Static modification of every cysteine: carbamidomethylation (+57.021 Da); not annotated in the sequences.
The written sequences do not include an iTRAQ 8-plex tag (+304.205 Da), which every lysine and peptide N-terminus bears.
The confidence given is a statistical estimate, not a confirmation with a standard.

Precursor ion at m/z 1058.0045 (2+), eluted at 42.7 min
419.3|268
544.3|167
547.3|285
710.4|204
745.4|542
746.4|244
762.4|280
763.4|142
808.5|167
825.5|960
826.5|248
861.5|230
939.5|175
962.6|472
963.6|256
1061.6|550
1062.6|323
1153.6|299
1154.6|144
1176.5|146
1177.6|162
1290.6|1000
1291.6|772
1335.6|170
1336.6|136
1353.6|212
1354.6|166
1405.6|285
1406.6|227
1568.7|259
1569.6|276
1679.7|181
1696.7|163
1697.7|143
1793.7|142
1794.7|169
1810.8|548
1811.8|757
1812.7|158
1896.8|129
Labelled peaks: y5 544.3 | y6 +W(+31.99) 762.4 | y7 +V 861.5 | y8 +T 962.6 | y9 +V 1061.6 | y10 +D 1176.5 | y11 +N 1290.6 | y12 +D 1405.6 | y13 +Y 1568.7 | y14 +Q 1696.7 | b1 +N 419.3 | b2 +Q 547.3 | b3 +Y 710.4 | b4 +D 825.5 | b5 +N 939.5 | b7 +DV 1153.6 | b9 +TV 1353.6 | y6-NH3 745.4 | y14-NH3 1679.7 | b4-NH3 808.5 | b9-H2O 1335.6 | y6-NH3 iso1 746.4 | y6 iso1 763.4 | b4 iso1 826.5 | y8 iso1 963.6 | y9 iso1 1062.6 | b7 iso1 1154.6 | y11 iso1 1291.6 | b9 iso1 1354.6 | y12 iso1 1406.6 | y13 iso1 1569.6 | y14 iso1 1697.7
Ranked matches:
#1 NQYDNDVTVW(+31.99)SPQGR | 0.90
Mods: dioxidation on W10; Mass error: -1.3 ppm; Matched intensity: 82%; Bond coverage: 10 of 14; Protein: Proteasome subunit alpha type-1 (Psma1, P18420); Protein positions: 4-18; Neutral mass: 2113.994 Da; Order not shown by the fragments: S11-R15

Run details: Taxon: Rattus rattus. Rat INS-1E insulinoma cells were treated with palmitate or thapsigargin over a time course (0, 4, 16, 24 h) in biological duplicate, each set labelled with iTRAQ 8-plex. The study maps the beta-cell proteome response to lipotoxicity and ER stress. Recorded for this sample: material: INS-1E insulinoma cells; strain: INS-1E. The peptides result from digestion with trypsin. Spectra were recorded on LTQ Orbitrap Velos using CID fragmentation. Low-resolution MS/MS; allow 0.5 m/z on fragment masses.